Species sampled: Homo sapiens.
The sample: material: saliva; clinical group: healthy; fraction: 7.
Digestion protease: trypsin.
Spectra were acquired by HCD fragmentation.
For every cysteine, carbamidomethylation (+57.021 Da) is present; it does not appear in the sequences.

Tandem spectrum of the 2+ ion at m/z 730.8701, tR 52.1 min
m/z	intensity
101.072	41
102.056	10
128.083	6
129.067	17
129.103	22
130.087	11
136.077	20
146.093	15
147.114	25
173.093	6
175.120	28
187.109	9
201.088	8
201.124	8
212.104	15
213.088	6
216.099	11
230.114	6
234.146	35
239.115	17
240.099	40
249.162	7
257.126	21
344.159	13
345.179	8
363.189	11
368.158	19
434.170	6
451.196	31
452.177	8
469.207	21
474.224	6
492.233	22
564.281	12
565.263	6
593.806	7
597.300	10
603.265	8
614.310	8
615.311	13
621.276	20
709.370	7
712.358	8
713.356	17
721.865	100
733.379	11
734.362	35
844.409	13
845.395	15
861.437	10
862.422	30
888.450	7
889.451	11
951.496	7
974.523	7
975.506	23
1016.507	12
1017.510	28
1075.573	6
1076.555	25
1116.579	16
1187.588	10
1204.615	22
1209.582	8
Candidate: QQQTLQLQ[Deamidated]EESK (confidence 0.99)
PTMs: deamidation on Q8
Monoisotopic mass: 1459.7155 Da
Explained intensity: 63%
Bond coverage: 10 of 11
From protein: Envoplakin (EVPL, Q92817)
Position in protein: 1607-1618
Taxon: Homo sapiens
Order not fixed by the main ion series: none
Fragment annotation: 147.114 y1+; 234.146 y2+; 363.189 y3+; 492.233 y4+; 621.276 y5+; 734.362 y6+; 862.422 y7+; 975.506 y8+; 1076.555 y9+; 1204.615 y10+; 257.126 b2+; 129.103 y1-H2O+; 130.087 y1-NH3+; 345.179 y3-H2O+; 474.224 y4-H2O+; 603.265 y5-H2O+; 844.409 y7-H2O+; 845.395 y7-NH3+; 1187.588 y10-NH3+; 593.806 y10-H2O++; 239.115 b2-H2O+; 240.099 b2-NH3+; 368.158 b3-NH3+; 469.207 b4-NH3+; 709.370 b6-H2O+; 951.496 b8-H2O+; 1209.582 b10-H2O+; 101.072 a1+; 721.865 precursor-H2O++; 212.104 QT-H2O internal; 230.114 QT internal; 102.056 imm. E